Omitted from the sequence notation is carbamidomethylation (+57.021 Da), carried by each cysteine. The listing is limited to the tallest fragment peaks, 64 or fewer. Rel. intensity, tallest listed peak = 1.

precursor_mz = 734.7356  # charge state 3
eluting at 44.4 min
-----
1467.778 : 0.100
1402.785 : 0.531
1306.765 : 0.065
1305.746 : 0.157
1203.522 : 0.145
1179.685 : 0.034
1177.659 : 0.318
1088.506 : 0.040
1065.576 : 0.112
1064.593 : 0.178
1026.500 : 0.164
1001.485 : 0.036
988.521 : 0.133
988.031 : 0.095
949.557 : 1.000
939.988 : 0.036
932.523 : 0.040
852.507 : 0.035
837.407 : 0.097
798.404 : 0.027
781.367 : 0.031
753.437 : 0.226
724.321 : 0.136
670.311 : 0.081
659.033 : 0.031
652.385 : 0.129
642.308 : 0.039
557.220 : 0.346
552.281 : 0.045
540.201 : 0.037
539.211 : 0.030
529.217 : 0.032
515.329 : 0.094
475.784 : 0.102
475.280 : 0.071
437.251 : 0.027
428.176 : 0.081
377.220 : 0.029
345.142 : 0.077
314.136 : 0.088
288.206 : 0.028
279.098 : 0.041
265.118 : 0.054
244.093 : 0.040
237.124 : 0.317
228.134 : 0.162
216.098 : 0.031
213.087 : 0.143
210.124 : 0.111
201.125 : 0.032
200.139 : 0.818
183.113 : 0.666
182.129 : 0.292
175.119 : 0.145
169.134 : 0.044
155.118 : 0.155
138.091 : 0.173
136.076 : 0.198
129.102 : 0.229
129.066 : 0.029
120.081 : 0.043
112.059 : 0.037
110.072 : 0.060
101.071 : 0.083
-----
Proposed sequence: QVPDTNEIKIDPVTHNLIR
Probability: 99%
Mods: none
Calculated monoisotopic mass: 2201.1804 Da
Precursor error: +2.1 ppm
Bonds covered: 11 of 18
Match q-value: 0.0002
Measured neutral mass: 2201.185 Da
Order not shown by the fragments: Q1-V2, P3-I8, N16-L17
Identified fragments:
-----
1467.778 : 0.100 <n/a>
1402.785 : 0.531 <n/a>
1306.765 : 0.065 <n/a>
1305.746 : 0.157 <y11>
1203.522 : 0.145 <n/a>
1179.685 : 0.034 <n/a>
1177.659 : 0.318 <y10>
1088.506 : 0.040 <n/a>
1065.576 : 0.112 <n/a>
1064.593 : 0.178 <y9>
1026.500 : 0.164 <n/a>
1001.485 : 0.036 <n/a>
988.521 : 0.133 <n/a>
988.031 : 0.095 <y17^2+>
949.557 : 1.000 <y8>
939.988 : 0.036 <n/a>
932.523 : 0.040 <y8-NH3>
852.507 : 0.035 <y7>
837.407 : 0.097 <n/a>
798.404 : 0.027 <n/a>
781.367 : 0.031 <n/a>
753.437 : 0.226 <y6>
724.321 : 0.136 <n/a>
670.311 : 0.081 <n/a>
659.033 : 0.031 <n/a>
652.385 : 0.129 <y5>
642.308 : 0.039 <n/a>
557.220 : 0.346 <internal-PDTNE>
552.281 : 0.045 <n/a>
540.201 : 0.037 <n/a>
539.211 : 0.030 <n/a>
529.217 : 0.032 <n/a>
515.329 : 0.094 <y4>
475.784 : 0.102 <n/a>
475.280 : 0.071 <y8^2+>
437.251 : 0.027 <n/a>
428.176 : 0.081 <internal-PDTN>
377.220 : 0.029 <y6^2+>
345.142 : 0.077 <internal-TNE>
314.136 : 0.088 <internal-PDT>
288.206 : 0.028 <y2>
279.098 : 0.041 <n/a>
265.118 : 0.054 <n/a>
244.093 : 0.040 <internal-NE>
237.124 : 0.317 <n/a>
228.134 : 0.162 <b2>
216.098 : 0.031 <internal-TN>
213.087 : 0.143 <internal-PD>
210.124 : 0.111 <b2-H2O>
201.125 : 0.032 <internal-VT>
200.139 : 0.818 <a2>
183.113 : 0.666 <internal-VT-H2O>
182.129 : 0.292 <n/a>
175.119 : 0.145 <y1>
169.134 : 0.044 <n/a>
155.118 : 0.155 <n/a>
138.091 : 0.173 <n/a>
136.076 : 0.198 <n/a>
129.102 : 0.229 <n/a>
129.066 : 0.029 <n/a>
120.081 : 0.043 <n/a>
112.059 : 0.037 <n/a>
110.072 : 0.060 <imm. H>
101.071 : 0.083 <a1>
-----

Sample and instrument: Sample conditions: organism: Treponema pedis; material: cell pellet. Digestion of the proteins employed trypsin. What were the spectra measured on? Q Exactive.